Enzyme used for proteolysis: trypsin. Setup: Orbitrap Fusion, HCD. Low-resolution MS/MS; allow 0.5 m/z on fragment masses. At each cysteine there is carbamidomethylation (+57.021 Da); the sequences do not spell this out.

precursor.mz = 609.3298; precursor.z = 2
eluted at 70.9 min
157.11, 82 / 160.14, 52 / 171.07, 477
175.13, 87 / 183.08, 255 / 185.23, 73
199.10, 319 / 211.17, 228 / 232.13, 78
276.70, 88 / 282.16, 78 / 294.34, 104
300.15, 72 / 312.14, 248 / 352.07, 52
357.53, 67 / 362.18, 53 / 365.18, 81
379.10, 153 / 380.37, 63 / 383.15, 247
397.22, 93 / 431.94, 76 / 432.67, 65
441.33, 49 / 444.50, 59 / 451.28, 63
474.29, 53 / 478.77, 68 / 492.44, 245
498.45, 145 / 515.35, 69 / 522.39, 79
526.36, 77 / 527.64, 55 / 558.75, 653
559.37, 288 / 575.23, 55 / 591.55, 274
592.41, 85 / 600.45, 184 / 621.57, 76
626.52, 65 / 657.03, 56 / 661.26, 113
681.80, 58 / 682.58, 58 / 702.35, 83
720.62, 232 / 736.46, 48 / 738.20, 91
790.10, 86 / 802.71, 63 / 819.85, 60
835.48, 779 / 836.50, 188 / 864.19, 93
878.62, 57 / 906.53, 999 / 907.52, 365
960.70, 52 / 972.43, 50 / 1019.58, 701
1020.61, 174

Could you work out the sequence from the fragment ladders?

The neutral mass is 1216.645 Da for the 2+ precursor at m/z 609.3298.

For the y series, read from the C-terminus and start from water plus a proton (19.018):
y1 175.13: +156.11 = R
y2 232.13: +57.00 = G
y3 379.10: +146.97 = F
y4 492.44: +113.34 = L/I
y5 591.55: +99.11 = V
y6 720.62: +129.07 = E
y7 835.48: +114.86 = D
y8 906.53: +71.05 = A
y9 1019.58: +113.05 = L/I
The whole peptide (MH+) lies 198.07 above the last y ion, matching a gap consistent with P + T, or V + V

b series from the N-terminal end, starting value H+ (1.007):
b2 199.10: +198.09 = a gap consistent with P + T, or V + V
b3 312.14: +113.04 = L/I
b4 383.15: +71.01 = A
b5 498.45: +115.30 = D

Partial sequence: [198.09]LADEVLFGR. Read L as L or I.

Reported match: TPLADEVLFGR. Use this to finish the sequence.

TP accounts for the 198.09 gap (calc. 198.100).
Total: 1216.645 Da calculated, 1216.645 Da from the precursor.

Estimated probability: 0.99
Identified fragments: 906.53 is y8, 835.48 is y7, 1019.58 is y9, 558.75 is y10^2, 171.07 is a2, 907.52 is y8 M+1, 199.10 is b2, 591.55 is y5, 312.14 is b3, 383.15 is b4, 492.44 is y4, 720.62 is y6, 836.50 is y7 M+1, 600.45 is precursor-H2O^2, 1020.61 is y9 M+1, 379.10 is y3, 498.45 is b5, 294.34 is b3-H2O, 175.13 is y1, 592.41 is y5 M+1, 702.35 is y6-H2O, 157.11 is y1-H2O, 365.18 is b4-H2O, 232.13 is y2, 474.29 is y4-H2O, 362.18 is y3-NH3